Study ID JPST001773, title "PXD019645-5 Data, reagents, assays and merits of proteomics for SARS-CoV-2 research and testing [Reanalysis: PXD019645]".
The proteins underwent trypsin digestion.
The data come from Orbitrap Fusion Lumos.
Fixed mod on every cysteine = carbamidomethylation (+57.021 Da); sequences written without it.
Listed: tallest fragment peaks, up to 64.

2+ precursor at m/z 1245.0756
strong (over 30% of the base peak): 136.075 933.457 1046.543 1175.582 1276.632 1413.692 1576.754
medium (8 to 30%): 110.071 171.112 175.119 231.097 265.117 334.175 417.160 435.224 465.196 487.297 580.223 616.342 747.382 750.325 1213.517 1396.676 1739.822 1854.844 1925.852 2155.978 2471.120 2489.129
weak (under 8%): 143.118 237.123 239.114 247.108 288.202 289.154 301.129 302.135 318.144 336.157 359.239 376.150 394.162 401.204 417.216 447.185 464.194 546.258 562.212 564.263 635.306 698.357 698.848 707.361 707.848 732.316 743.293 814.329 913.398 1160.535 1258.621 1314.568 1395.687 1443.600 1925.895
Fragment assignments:
- y1 +R, 175.119
- y2 +L, 288.202
- y3 +A, 359.239
- y4 +Q, 487.297
- y5 +E, 616.342
- y6 +M, 747.382
- y7 +W, 933.457
- y8 +L, 1046.543
- y9 +E, 1175.582
- y10 +T, 1276.632
- y11 +H, 1413.692
- y11++, 707.361
- y12 +Y, 1576.754
- y13 +Y, 1739.822
- y14 +D, 1854.844
- y15 +A, 1925.895
- y17 +TE, 2155.978
- b2 +VA, 171.112
- b3 +Y, 334.175
- b4 +T, 435.224
- b5 +E, 564.263
- b6 +A, 635.306
- b7 +D, 750.325
- b8 +Y, 913.398
- b10 +YH, 1213.517
- b11 +T, 1314.568
- b12 +E, 1443.600
- y10-H2O, 1258.621
- y11-H2O, 1395.687
- y11-NH3, 1396.676
- y11-NH3++, 698.848
- b4-H2O, 417.216
- b5-H2O, 546.258
- b7-H2O, 732.316
- a2, 143.118
- precursor, 2489.129
- internal TE, 231.097
- internal YT-CO, 237.123
- internal HT, 239.114
- internal YT-H2O, 247.108
- internal YT, 265.117
- internal YH, 301.129
- internal TEA, 302.135
- internal AYT-H2O, 318.144
- internal AYT, 336.157
- internal YTE-H2O, 376.150
- internal YTE, 394.162
- internal TEAD, 417.160
- internal YYH, 464.194
- internal AYTE, 465.196
- Imm-H, 110.071
- Imm-Y, 136.075
Top hit: VAYTEADYYHTELWMEQALR
Confidence: high
Matched intensity: 92%
Cleavages seen: 18 of 19
Residues the ladder does not order: V1-A2